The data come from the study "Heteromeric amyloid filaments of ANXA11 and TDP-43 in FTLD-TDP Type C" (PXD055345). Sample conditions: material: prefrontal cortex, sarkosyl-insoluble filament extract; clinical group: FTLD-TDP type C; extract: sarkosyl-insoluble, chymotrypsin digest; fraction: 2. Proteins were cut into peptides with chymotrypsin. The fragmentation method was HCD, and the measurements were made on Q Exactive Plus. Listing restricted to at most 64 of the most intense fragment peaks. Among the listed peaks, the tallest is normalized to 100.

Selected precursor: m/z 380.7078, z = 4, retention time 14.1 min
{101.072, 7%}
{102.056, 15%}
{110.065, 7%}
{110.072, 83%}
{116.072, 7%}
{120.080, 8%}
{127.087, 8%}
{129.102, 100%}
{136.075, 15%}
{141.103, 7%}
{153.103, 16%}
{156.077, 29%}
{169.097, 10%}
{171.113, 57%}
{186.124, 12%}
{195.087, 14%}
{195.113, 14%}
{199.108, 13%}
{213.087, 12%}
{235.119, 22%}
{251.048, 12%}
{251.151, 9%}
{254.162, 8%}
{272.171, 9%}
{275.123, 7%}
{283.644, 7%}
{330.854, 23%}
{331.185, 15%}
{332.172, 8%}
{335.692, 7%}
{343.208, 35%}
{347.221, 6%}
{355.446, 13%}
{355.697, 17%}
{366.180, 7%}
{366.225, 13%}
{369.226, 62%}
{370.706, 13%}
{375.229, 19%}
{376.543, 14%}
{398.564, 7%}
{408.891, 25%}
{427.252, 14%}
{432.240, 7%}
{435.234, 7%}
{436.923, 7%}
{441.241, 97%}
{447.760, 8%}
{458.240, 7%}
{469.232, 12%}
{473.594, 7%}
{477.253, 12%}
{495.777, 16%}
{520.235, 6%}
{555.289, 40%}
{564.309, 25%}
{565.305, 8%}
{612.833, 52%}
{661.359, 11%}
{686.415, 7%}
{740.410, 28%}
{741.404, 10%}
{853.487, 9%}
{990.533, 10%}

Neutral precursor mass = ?
1518.802 Da, i.e. (m/z − 1.00728) × 4.

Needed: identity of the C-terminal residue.
That is proline (P).

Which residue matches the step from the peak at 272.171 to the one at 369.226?
They sit 97.055 apart, and that matches proline (P) (residue mass 97.053).

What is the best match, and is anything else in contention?
TPPPHHIGKGEPRP [near certain, 99%]

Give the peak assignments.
{"imm E": 102.06, "imm H": 110.07, "y_1+": 116.07, "a_2+": 171.11, "int GK": 186.12, "int PP": 195.11, "b_2+": 199.11, "int PH": 235.12, "int HI": 251.15, "y_2-H2O+": 254.16, "y_2+": 272.17, "int HH": 275.12, "y_9+++": 330.85, "y_12++++": 331.19, "int PPH": 332.17, "y_13++++": 355.45, "y_13++++ M+1": 355.70, "y_3+": 369.23, "y_7++": 370.71, "y_10+++": 376.54, "y_11+++": 408.89, "y_8++": 427.25, "y_12+++": 441.24, "int PPHH": 469.23, "y_13+++": 473.59, "y_9++": 495.78, "y_5+": 555.29, "y_10++": 564.31, "y_11++": 612.83, "y_12++": 661.36, "y_7+": 740.41, "y_8+": 853.49, "y_9+": 990.53}